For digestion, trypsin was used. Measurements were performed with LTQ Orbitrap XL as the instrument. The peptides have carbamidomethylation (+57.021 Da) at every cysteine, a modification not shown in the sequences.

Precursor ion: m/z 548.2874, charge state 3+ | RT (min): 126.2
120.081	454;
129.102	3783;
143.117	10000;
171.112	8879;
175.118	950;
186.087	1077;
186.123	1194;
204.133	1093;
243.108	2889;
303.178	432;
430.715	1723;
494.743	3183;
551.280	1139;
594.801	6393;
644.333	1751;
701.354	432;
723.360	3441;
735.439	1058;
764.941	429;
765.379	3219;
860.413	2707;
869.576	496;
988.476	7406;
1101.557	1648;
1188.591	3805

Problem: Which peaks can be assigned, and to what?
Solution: 175.118 is y1; 303.178 is y3; 723.360 is y6; 860.413 is y7; 430.715 is y7^2; 988.476 is y9; 494.743 is y9^2; 1101.557 is y10; 551.280 is y10^2; 1188.591 is y11; 594.801 is y11^2; 644.333 is y12^2; 701.354 is y13^2; 765.379 is y15^2; 171.112 is b2; 143.117 is a2; 186.087 is int AN; 243.108 is int GAN; 120.081 is imm(F)

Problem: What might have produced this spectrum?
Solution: IGANVSIGAHCFIGAR [high]

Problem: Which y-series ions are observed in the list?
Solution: y1, y3, y6, y7, y9, y10, y11, y12, y13 and y15.

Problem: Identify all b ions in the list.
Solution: b2.